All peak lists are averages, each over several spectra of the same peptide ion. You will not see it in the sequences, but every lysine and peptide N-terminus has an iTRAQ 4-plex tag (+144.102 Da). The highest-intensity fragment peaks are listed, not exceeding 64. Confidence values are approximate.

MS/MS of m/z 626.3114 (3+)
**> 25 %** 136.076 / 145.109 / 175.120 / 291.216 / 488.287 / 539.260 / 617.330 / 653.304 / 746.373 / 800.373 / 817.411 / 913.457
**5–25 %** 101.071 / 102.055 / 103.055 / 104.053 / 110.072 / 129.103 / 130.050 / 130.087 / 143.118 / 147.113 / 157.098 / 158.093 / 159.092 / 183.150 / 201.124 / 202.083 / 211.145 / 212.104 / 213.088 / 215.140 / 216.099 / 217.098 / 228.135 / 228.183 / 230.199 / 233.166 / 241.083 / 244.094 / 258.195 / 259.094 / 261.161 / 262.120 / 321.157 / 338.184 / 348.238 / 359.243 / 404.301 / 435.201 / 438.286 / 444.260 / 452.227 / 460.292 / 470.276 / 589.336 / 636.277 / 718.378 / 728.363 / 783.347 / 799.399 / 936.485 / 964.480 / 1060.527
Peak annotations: 102.055 imm(E) | 136.076 imm(Y) | 145.109 intact tag | 158.093 y1-NH3 | 175.120 y1 | 202.083 int(NS) | 230.199 a1 | 233.166 int(FL-CO) | 241.083 int(EE-H2O) | 258.195 b1 | 259.094 int(EE) | 261.161 int(FL) | 262.120 int(FN) | 321.157 y2-NH3 | 338.184 y2 | 359.243 b2 | 435.201 y3-NH3 | 452.227 y3 | 460.292 a3 | 470.276 b3-H2O | 488.287 b3 | 539.260 y4 | 589.336 a4 | 617.330 b4 | 636.277 y5-NH3 | 653.304 y5 | 718.378 a5 | 728.363 b5-H2O | 746.373 b5 | 783.347 y6-NH3 | 799.399 b6-H2O | 800.373 y6 | 817.411 b6 | 913.457 y7 | 936.485 a7 | 964.480 b7 | 1060.527 y8
What it could be:
* LTEEEAFLFNSNYR - 99%
Modified residues: only the fixed ones
Chemical formula: C82[13C]3H125N20[15N]O27
Theoretical neutral mass: 1875.9125 Da
Explained intensity: 78%
Bond coverage: 13 of 13
Stretches of unproven order: none

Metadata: The sample originates from Plasmodium falciparum. Fragmentation was carried out by HCD.